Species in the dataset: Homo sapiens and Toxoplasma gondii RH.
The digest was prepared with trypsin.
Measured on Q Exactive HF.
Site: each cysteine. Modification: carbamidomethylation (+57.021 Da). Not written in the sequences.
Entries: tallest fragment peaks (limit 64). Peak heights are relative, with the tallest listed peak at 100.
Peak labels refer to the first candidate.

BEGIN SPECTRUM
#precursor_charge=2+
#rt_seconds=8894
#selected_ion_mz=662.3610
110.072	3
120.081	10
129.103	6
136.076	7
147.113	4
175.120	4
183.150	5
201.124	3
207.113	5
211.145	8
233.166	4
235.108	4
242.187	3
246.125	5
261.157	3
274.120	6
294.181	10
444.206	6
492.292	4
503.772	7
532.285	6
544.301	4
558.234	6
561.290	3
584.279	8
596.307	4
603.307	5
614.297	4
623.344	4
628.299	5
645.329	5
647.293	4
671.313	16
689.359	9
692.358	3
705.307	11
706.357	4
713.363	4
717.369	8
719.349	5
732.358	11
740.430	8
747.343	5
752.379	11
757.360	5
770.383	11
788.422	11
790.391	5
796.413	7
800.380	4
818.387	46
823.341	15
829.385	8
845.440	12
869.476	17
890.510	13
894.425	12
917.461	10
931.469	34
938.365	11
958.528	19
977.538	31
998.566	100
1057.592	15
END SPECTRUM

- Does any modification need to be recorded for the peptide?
  None.

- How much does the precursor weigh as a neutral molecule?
  Neutral mass: 1322.707 Da; formula: (m/z − 1.00728) × 2.

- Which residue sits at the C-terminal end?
  The residue is lysine (K).

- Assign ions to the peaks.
  147.113 y(1), 294.181 y(2), 740.430 y(6), 869.476 y(7), 503.772 y(8) 2+, 532.285 y(9) 2+, 261.157 b(2), 584.279 b(5), 747.343 b(6), 818.387 b(7), 931.469 b(8), 129.103 y(1)-H2O, 800.380 b(7)-H2O, 233.166 a(2), 719.349 a(6), 790.391 a(7), 110.072 Imm-H, 120.081 Imm-F, 136.076 Imm-Y

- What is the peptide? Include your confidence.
  LFGHEYALVFK
Probability: 0.99

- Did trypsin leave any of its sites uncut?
  None.